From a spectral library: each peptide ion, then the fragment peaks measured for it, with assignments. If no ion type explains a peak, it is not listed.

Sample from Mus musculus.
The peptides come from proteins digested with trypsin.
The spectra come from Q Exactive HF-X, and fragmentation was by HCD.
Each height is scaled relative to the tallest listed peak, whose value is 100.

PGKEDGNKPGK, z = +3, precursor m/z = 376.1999
84.082 45 immonium K-NH3
129.103 100 y(1)-H2O
130.087 11 y(1)-NH3
147.113 22 y(1)
155.081 8 b(2)
186.124 21 y(2)-H2O
204.136 11 y(2)
255.119 5 b(5)-H2O++
264.128 22 b(5)++
283.175 13 b(3)
300.679 9 y(6)++
301.187 43 y(3)
315.165 6 internal GKE
370.196 19 precursor-H2O+++
370.526 18 precursor-NH3+++
405.191 7 b(8)-NH3++
412.217 6 b(4)
413.705 5 b(8)++
429.278 6 y(4)
430.189 5 internal GKED
506.261 5 y(10)-H2O++
506.761 7 y(10)-NH3++
515.271 26 y(10)++
527.238 6 b(5)
600.350 15 y(6)
715.361 7 y(7)
844.411 5 y(8)
How sure: 99%

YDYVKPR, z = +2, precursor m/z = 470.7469
70.066 9 immonium P
72.082 13 immonium V
84.081 9 immonium K-NH3
88.040 3 immonium D
112.087 2 immonium R-NH3
136.076 100 immonium Y
175.119 10 y(1)
235.144 7 internal YV-CO
250.171 2 y(4)++
251.103 17 a(2)
255.144 3 y(2)-NH3
263.139 2 internal YV
272.172 18 y(2)
279.098 19 b(2)
331.703 18 y(5)++
389.217 14 y(6)++
400.267 23 y(3)
442.160 5 b(3)
461.743 2 precursor-H2O++
462.239 2 precursor-NH3++
499.336 20 y(4)
662.398 11 y(5)
777.427 6 y(6)
How sure: 99%